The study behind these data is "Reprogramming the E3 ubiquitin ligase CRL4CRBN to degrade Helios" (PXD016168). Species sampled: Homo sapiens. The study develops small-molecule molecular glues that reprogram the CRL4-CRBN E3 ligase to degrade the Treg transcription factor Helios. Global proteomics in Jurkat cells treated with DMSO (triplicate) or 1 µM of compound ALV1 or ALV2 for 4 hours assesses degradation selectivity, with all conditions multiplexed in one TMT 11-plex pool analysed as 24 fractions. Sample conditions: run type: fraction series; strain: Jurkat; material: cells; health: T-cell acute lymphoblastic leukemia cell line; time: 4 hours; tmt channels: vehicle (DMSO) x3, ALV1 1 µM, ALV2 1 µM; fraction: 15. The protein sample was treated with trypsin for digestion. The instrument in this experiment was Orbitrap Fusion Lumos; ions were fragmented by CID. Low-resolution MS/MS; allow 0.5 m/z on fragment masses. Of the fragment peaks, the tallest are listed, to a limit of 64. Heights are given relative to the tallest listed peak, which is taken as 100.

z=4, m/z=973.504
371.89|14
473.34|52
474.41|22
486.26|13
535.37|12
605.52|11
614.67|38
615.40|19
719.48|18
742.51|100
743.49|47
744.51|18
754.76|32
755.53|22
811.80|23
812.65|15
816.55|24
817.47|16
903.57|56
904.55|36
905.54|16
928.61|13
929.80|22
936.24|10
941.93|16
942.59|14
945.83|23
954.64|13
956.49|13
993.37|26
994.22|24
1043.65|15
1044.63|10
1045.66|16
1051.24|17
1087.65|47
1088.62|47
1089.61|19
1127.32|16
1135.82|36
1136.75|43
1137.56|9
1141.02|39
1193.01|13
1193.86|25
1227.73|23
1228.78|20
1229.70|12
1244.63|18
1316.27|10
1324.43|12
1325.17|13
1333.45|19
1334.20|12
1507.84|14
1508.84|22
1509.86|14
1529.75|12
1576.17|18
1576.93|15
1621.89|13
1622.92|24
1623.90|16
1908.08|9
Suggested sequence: (tmt)-SQEELSPSPPLLNPSTPQSTESQPTTGEPATPK(tmt), very likely, 90%
Modified residues: a TMT 6/10/11-plex tag on the N-terminus and a TMT 6/10/11-plex tag on K33
Explained intensity: 46%
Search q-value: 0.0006
Protein: MSL complex subunit 3 (MSL3, Q8N5Y2)
Protein's organism: Homo sapiens
Order taken from the database: S1-L5, P7-S8, P9-L12, P14-S15, P17-Q23, P24-T26, G27-E28, P29-T31, P32-K33
Fragment matches: 473.34 is y2, 742.51 is y5, 371.89 is y5++, 928.61 is y7, 1227.73 is y10, 614.67 is y10++, 993.37 is y17++, 1043.65 is y18++, 1135.82 is y20++, 1193.01 is y21++, 816.55 is b5, 903.57 is b6, 1087.65 is b8, 1507.84 is b12, 754.76 is b12++, 1621.89 is b13, 474.41 is y2 13C, 743.49 is y5 13C, 817.47 is b5 13C, 904.55 is b6 13C, 1228.78 is y10 13C